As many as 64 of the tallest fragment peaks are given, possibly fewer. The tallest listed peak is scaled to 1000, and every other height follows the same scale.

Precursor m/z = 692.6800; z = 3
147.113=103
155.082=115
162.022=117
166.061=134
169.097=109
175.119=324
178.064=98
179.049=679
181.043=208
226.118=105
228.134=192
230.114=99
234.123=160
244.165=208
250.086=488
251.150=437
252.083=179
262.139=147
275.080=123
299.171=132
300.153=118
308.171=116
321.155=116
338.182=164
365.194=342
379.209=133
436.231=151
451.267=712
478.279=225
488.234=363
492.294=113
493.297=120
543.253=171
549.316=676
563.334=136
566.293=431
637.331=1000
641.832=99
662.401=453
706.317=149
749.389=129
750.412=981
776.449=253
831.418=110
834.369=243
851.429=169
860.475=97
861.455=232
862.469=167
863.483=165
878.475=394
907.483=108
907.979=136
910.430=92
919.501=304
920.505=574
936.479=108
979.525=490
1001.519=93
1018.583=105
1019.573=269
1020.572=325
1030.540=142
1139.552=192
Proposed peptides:
1. IHNLALNC(+57.02)C(+57.02)TQLADLYR picked at isotope +1, 90%
Bonds covered: 15 of 16
Matched peaks:
y(5)	637.331
y(6)	750.412
y(3)	451.267
b(5)	549.316
y(8)	979.525
b(6)	662.401
b(2)	251.150
y(4)	566.293
y(7)	878.475
b(3)	365.194
y(1)	175.119
b(7)	776.449
y(7)-17	861.455
b(4)	478.279
internal NL	228.134
y(9)	1139.552
y(2)	338.182
internal HNLA	436.231
internal NLA	299.171
internal NC(+57.02)	275.080
y(2)-17	321.155
b(8)	936.479
internal TQ	230.114
y(7)-18	860.475

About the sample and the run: The origin of the sample is Homo sapiens. Sample conditions: material: colon mucosa biopsy (sigmoid); clinical group: healthy control; method: nanoLC C18, Q Exactive Plus, positive DDA, label-free. enzyme=trypsin. Frag. method: HCD.